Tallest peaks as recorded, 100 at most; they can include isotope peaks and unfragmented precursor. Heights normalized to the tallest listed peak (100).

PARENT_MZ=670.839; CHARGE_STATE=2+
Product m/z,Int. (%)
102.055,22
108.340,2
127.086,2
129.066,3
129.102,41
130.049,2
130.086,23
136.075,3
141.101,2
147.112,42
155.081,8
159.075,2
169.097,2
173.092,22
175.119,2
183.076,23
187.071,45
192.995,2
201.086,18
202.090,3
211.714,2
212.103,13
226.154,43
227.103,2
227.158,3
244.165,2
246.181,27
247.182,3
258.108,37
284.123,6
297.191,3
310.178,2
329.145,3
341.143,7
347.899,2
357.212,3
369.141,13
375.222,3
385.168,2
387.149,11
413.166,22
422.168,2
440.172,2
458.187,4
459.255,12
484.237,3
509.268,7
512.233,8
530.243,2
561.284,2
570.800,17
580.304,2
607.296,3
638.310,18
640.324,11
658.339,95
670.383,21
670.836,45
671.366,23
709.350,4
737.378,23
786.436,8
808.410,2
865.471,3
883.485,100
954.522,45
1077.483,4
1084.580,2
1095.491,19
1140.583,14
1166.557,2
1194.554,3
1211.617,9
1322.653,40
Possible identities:
* EAGEAPKPGEEVK: 99%
Calculated monoisotopic mass: 1339.6620 Da; Bonds covered: 11 of 12; Measured neutral mass: 1339.663 Da
Peak identities:
102.055: a1
127.086: int PG-CO
129.066: int AG
129.102: y1-H2O
130.086: y1-NH3
141.101: int AP-CO
147.112: y1
155.081: int PG
159.075: int GE-CO
169.097: int AP
173.092: a2
183.076: b2-H2O
187.071: int GE
201.086: b2
202.090: b2 M+1
226.154: int PK
227.158: int PK M+1
246.181: y2
247.182: y2 M+1
258.108: b3
284.123: int PGE
297.191: int APK
329.145: int AGEA
357.212: y3-H2O
369.141: b4-H2O
375.222: y3
387.149: b4
413.166: int PGEE
440.172: b5-H2O
458.187: b5
509.268: int PKPGE
512.233: int PGEEV
561.284: y5
570.800: y11++
638.310: int PKPGEE
640.324: y6-H2O
658.339: y6
670.836: precursor++
786.436: y7
865.471: y8-H2O
883.485: y8
954.522: y9
1077.483: b11-H2O
1095.491: b11
1140.583: y11
1166.557: a12
1194.554: b12
1211.617: y12

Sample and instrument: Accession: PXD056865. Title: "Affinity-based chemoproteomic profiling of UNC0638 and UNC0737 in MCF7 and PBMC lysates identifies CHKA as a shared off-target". Sample from Homo sapiens. Recorded for this sample: strain: peripheral blood mononuclear cells; material: whole cell lysate; extract: affinity pull-down on immobilised UNC0965 (biotinylated UNC0638). Proteolysis: trypsin. Spectrometer: Q Exactive. These are deconvoluted peaks, so an ion of higher charge, the precursor included, can appear at its 1+ m/z.